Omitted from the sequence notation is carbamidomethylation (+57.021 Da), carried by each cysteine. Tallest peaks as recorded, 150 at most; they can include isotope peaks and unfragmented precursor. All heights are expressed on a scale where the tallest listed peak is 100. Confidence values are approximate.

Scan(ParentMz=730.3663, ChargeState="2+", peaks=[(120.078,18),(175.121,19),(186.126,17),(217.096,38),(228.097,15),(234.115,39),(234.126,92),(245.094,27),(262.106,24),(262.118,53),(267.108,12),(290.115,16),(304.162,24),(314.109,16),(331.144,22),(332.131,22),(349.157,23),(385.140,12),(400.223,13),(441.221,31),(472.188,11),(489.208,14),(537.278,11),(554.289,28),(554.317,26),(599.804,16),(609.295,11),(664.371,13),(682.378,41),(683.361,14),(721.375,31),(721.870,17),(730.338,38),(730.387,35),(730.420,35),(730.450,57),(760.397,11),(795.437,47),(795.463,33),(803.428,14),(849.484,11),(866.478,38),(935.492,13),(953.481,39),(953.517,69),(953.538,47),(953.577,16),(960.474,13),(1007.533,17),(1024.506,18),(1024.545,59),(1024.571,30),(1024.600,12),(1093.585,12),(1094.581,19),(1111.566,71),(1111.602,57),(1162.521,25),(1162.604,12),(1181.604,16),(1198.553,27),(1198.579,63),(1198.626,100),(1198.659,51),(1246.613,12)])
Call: NFSSASALQIHER (prob. 99%)
Modified residues: none
Chemical formula: C62H98N20O21
Calculated monoisotopic mass: 1458.7215 Da
Mass error: -2.4 ppm
Backbone bonds with an ion: 9 of 12
Taxon: Homo sapiens
Measured neutral mass: 1458.718 Da
Order not fixed by the main ion series: N1-F2, L8-I10
Peaks accounted for: 120.078 (Imm-F), 175.121 (y1), 234.126 (a2), 245.094 (b2-NH3), 262.118 (b2), 267.108 (internal-HE), 304.162 (y2), 331.144 (b3-H2O), 349.157 (b3), 400.223 (internal-SALQ), 441.221 (y3), 489.208 (b5-H2O), 537.278 (y4-NH3), 599.804 (y11(2+)), 721.375 (precursor-H2O(2+)), 721.870 (precursor-H2O(2+) iso1), 795.437 (y6), 866.478 (y7), 935.492 (y8-H2O), 953.517 (y8), 1007.533 (y9-NH3), 1024.545 (y9), 1093.585 (y10-H2O), 1094.581 (y10-NH3), 1111.602 (y10), 1181.604 (y11-NH3), 1198.626 (y11)

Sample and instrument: Taxon: Homo sapiens. Sample conditions: material: induced pluripotent stem cells; strain: 32R1-P32. Protease: trypsin. Instrument for these spectra: TripleTOF 5600.